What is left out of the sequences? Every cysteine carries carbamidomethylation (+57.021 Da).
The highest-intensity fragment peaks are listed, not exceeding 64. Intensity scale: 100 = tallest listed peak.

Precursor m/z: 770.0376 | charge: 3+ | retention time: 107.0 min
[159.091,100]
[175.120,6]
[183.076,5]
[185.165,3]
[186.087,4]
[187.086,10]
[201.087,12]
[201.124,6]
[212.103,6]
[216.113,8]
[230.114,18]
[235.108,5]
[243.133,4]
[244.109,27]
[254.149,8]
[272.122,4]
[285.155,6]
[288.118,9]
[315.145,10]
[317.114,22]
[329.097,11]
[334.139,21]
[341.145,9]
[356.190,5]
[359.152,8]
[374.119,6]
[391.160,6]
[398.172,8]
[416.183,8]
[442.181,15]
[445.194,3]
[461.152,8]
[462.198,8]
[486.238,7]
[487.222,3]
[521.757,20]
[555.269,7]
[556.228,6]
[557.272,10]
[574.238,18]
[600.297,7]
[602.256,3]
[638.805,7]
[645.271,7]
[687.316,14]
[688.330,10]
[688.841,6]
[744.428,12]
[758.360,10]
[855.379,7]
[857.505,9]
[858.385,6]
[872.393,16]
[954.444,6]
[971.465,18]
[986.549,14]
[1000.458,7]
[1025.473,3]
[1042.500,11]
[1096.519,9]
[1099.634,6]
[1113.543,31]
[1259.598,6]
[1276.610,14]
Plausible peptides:
1. LSDEEIANVAAYVLASAEAGWE - almost certain, 99%
PTMs: none
Formula: C102H154N24O37
Monoisotopic mass: 2307.0907 Da
Matched intensity: 64%
Bond coverage: 13 of 21
Measured neutral mass: 2307.091 Da
Peak identities:
m/z 334.139: y2
m/z 391.160: y3
m/z 462.198: y4
m/z 201.124: b2
m/z 445.194: b4
m/z 574.238: b5
m/z 687.316: b6
m/z 758.360: b7
m/z 872.393: b8
m/z 971.465: b9
m/z 1042.500: b10
m/z 1113.543: b11
m/z 1276.610: b12
m/z 556.228: b5-H2O
m/z 855.379: b8-NH3
m/z 954.444: b9-NH3
m/z 1025.473: b10-NH3
m/z 1096.519: b11-NH3
m/z 1259.598: b12-NH3
m/z 183.076: internal AE-H2O
m/z 186.087: internal AN
m/z 201.087: internal AE
m/z 212.103: internal ASA-H2O
m/z 216.113: internal GW-CO
m/z 230.114: internal ASA
m/z 235.108: internal AY
m/z 243.133: internal EI
m/z 244.109: internal GW
m/z 272.122: internal AEA
m/z 285.155: internal ANV
m/z 288.118: internal SAE
m/z 315.145: internal AGW
m/z 356.190: internal ANVA
m/z 374.119: internal DEE
m/z 461.152: internal SDEE
m/z 159.091: imm W

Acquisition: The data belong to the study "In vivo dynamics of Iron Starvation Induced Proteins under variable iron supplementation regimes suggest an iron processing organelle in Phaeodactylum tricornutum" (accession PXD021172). The sample was sourced from Phaeodactylum tricornutum. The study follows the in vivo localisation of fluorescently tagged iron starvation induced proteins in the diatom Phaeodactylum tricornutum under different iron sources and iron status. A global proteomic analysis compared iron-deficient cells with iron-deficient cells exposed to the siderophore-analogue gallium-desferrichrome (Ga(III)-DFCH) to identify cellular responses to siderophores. Sample conditions: material: cells. The proteins had been digested by trypsin. Data were collected on Q Exactive Plus.